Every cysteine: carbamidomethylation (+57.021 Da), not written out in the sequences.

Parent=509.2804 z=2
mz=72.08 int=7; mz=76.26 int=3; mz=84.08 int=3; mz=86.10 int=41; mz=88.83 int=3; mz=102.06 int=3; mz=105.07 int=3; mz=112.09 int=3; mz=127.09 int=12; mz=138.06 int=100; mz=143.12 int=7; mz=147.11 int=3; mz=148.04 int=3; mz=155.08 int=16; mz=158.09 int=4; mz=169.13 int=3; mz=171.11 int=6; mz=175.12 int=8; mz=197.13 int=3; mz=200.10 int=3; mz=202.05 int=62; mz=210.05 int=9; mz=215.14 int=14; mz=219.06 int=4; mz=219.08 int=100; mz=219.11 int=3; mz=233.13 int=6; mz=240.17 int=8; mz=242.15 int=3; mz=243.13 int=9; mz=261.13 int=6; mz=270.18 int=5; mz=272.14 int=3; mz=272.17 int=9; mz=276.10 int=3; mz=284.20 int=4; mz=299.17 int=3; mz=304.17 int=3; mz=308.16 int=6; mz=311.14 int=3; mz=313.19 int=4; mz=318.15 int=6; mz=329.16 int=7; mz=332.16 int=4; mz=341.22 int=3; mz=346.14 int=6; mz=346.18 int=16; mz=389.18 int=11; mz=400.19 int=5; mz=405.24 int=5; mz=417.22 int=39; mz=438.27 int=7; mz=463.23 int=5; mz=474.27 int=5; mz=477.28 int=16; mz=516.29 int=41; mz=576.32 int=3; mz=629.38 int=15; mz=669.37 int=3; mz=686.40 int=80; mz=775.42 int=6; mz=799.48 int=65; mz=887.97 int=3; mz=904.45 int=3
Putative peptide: AM[Oxidation]IGLVAGGGR
Confidence: very high
PTMs: oxidation on M2 | Monoisotopic mass: 1016.5437 Da | Precursor mass error: +2.5 ppm | Explained intensity: 63% | Bonds covered: 7 of 10 | Source protein: Large ribosomal subunit protein uL2 (rpl-8, Q9XVF7) | Location: 164-174 | Measured neutral mass: 1016.546 Da | Residues the ladder does not order: A1-M2
Marked peaks: immonium V = 72.08 | immonium L/I = 86.10 | immonium R-NH3 = 112.09 | IG-CO internal = 143.12 | b2-CH4SO = 155.08 | y1-NH3 = 158.09 | IG internal = 171.11 | y1 = 175.12 | b2 = 219.08 | M[Oxidation]I-CO internal = 233.13 | M[Oxidation]I internal = 261.13 | GLV internal = 270.18 | IGL internal = 284.20 | a3 = 304.17 | M[Oxidation]IG internal = 318.15 | y4-NH3 = 329.16 | b3 = 332.16 | GLVA internal = 341.22 | y4 = 346.18 | b4 = 389.18 | y5-NH3 = 400.19 | y5 = 417.22 | b5-CH4SO = 438.27 | p-CH4SO^2 = 477.28 | y6 = 516.29 | y7 = 629.38 | y8-NH3 = 669.37 | y8 = 686.40 | y9 = 799.48

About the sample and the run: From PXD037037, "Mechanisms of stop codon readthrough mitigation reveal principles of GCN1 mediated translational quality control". Organisms in this study: Caenorhabditis elegans and Homo sapiens. The enzyme used for digestion was trypsin. MS instrument: Q Exactive HF | fragmentation: HCD.